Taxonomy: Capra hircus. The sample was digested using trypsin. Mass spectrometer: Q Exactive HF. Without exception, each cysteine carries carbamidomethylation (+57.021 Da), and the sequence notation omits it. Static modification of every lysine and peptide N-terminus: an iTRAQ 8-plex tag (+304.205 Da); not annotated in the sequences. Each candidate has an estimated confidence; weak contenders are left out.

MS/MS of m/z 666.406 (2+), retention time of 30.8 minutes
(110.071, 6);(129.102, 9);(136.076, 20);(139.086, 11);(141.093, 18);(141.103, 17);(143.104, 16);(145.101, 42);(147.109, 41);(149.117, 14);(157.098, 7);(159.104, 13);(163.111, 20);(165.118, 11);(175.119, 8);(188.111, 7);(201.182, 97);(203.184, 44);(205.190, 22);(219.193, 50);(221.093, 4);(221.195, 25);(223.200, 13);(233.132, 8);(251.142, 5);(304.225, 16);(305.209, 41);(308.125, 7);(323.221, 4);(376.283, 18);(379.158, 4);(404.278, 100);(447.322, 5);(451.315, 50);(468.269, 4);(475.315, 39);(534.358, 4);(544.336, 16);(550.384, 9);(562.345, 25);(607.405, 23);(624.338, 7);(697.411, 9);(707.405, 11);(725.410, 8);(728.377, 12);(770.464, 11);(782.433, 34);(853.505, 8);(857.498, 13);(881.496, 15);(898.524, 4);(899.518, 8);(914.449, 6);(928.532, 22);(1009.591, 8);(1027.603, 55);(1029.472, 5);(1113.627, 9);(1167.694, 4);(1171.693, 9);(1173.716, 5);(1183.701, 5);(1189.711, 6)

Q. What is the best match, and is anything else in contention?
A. VASYGVK, firm, 99%

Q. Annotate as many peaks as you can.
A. 136.076 is imm. Y, 305.209 is tag ion, 308.125 is int SYG, 376.283 is a1+, 379.158 is int ASYG, 404.278 is b1+, 447.322 is a2+, 451.315 is y1+, 475.315 is b2+, 534.358 is a3+, 544.336 is b3-H2O+, 550.384 is y2+, 562.345 is b3+, 607.405 is y3+, 697.411 is a4+, 707.405 is b4-H2O+, 725.410 is b4+, 770.464 is y4+, 782.433 is b5+, 853.505 is a6+, 857.498 is y5+, 881.496 is b6+, 928.532 is y6+

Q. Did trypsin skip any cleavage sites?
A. Zero.

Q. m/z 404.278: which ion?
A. m/z 404.278 is due to b1+, that is, the first residue (V), charge 1+.

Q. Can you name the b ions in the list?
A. b1, b2, b3, b4, b5 and b6.